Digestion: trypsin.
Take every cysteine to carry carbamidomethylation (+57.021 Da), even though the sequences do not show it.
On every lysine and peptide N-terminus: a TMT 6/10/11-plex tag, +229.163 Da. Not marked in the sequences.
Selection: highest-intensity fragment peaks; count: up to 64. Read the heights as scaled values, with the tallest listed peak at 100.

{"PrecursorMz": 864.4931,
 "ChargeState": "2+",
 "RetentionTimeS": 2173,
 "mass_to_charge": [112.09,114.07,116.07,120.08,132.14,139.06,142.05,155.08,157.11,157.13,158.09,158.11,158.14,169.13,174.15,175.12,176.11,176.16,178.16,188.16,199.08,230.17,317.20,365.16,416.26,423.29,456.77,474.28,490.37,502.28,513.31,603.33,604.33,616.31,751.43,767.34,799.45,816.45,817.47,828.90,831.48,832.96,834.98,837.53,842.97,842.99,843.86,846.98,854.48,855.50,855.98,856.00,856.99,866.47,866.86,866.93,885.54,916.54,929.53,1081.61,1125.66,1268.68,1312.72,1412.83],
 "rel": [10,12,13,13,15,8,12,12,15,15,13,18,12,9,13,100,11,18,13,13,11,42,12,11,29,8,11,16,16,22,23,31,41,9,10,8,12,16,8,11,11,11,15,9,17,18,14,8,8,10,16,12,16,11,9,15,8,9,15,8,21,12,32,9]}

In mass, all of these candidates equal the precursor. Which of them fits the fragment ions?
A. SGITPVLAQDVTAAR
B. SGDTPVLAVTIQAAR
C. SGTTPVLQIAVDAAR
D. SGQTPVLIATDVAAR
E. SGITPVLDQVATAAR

D, SGQTPVLIATDVAAR. Count of matched b and y ions: 2 for A, 2 for B, 3 for C, 10 for D and 2 for E.

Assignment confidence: 0.99
Identified fragments: y1 175.12; tag ion 230.17; b11 1312.72; b4 603.33; y4 416.26; b3 502.28; y11 1125.66; prec-NH3^2 855.98; y8 816.45; a3 474.28; y9 929.53; y1-H2O 157.11; y1-NH3 158.09; prec-H2O^2 M+1 856.00; b1 317.20; b6 799.45; y9-NH3^2 456.77; prec-H2O^2 855.50; imm(R-NH3) 112.09; int PVLI 423.29